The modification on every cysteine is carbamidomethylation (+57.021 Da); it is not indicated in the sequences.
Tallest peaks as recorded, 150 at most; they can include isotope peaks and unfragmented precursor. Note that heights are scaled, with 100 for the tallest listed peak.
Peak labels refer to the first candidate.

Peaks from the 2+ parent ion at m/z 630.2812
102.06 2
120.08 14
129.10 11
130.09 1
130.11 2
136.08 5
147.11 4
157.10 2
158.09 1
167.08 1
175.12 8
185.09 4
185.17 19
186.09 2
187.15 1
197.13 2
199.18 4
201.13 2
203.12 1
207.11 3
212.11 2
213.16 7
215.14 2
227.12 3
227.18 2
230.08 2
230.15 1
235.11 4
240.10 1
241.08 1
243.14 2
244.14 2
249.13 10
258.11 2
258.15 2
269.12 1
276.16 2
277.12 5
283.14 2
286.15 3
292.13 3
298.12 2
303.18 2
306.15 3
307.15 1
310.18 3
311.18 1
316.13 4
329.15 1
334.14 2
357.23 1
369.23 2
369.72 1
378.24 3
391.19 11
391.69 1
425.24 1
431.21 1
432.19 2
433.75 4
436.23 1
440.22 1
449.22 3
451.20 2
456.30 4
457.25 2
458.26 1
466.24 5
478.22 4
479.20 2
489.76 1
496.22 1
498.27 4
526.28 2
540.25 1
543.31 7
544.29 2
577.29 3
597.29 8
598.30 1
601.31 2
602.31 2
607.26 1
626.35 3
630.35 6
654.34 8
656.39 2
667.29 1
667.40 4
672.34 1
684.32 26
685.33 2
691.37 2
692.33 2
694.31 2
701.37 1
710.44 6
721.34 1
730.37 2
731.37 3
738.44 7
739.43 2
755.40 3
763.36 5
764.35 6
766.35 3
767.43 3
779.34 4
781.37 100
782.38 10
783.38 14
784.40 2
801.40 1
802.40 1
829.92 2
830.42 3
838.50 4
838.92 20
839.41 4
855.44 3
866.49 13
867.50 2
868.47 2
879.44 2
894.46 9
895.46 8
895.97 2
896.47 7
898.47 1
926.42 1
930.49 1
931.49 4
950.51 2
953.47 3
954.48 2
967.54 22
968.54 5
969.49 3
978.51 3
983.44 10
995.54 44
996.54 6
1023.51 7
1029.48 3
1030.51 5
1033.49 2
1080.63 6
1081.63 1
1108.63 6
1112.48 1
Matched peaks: 120.08 F immonium, 391.19 y3, 129.10 y1-H2O, 249.13 a2, 983.44 y9, 277.12 b2, 779.34 y7, 147.11 y1, 478.22 y4, 316.13 b3-H2O, 306.15 a3, 577.29 y5, 334.14 b3, 258.15 y2-H2O, 276.16 y2, 102.06 E immonium, 130.11 y1-H2O 13C, 926.42 y8, 1112.48 y10, 130.09 y1-NH3, 307.15 a3 13C
ID: FEGFSDVSDEK
Confidence: 90%
Molecular formula: C55H78N12O22; Calculated monoisotopic mass: 1258.5354 Da; Mass error: +9.9 ppm; Explained intensity: 14%; Backbone bonds with an ion: 9 of 10; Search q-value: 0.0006
Looks chimeric with: VLSRPNAQELPSMYQR, 3+, precursor 630.33. Ions: 175.12 y1, 213.16 b2, 303.18 y2, 456.30 b4, 466.24 y3, 597.29 y4, 667.40 b6, 684.32 y5, 738.44 b7, 781.37 y6, 866.49 b8, 894.46 y7, 995.54 b9, 1023.51 y8, 1108.63 b10

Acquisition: Cleaved with trypsin. Instrument: Orbitrap Fusion Lumos (fragmentation by HCD).